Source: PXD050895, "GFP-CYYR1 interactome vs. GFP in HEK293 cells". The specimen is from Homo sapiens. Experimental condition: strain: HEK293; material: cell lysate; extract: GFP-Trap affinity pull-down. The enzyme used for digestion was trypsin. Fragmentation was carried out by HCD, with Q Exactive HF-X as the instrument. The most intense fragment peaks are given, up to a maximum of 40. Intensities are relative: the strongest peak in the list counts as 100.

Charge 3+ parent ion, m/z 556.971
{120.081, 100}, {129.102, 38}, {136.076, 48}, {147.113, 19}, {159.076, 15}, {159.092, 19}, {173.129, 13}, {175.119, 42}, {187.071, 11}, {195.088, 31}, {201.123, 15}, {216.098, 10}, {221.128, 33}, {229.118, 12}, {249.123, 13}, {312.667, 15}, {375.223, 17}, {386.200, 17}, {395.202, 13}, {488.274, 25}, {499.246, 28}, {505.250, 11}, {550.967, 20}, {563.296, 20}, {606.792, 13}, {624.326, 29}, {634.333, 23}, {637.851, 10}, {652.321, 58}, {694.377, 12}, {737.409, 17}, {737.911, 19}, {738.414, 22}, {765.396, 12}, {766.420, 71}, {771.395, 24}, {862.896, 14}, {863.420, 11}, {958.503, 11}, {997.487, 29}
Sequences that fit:
1. HGSLWLPEGFTLRR [high]
Mods: none | Matched intensity: 53% | Bond coverage: 6 of 13 | Protein's organism: Homo sapiens | Measured neutral mass: 1667.891 Da | Stretches of unproven order: S3-L4, W5-L6, P7-E8, G9-R13
Marked peaks:
y1 +R 175.119
y6^2 375.223
y8^2 +PE 488.274
y10^2 +WL 637.851
y12^2 +SL 737.911
y13^2 +G 766.420
b2 +HG 195.088
b4 +SL 395.202
b6 +WL 694.377
y8-NH3 958.503
precursor-H2O^3 550.967
EG-CO internal 159.076
SL-CO internal 173.129
EG internal 187.071
SL internal 201.123
FT-CO internal 221.128
FT internal 249.123
imm. F 120.081
imm. W 159.092
y12^2 13C 738.414
Likely interfering peptide: SRGFGFITFTNPEHASVAMR (4+), giving b5 505.250, y5 563.296, y6 634.333, b6 652.321, y7 771.395, y9 997.487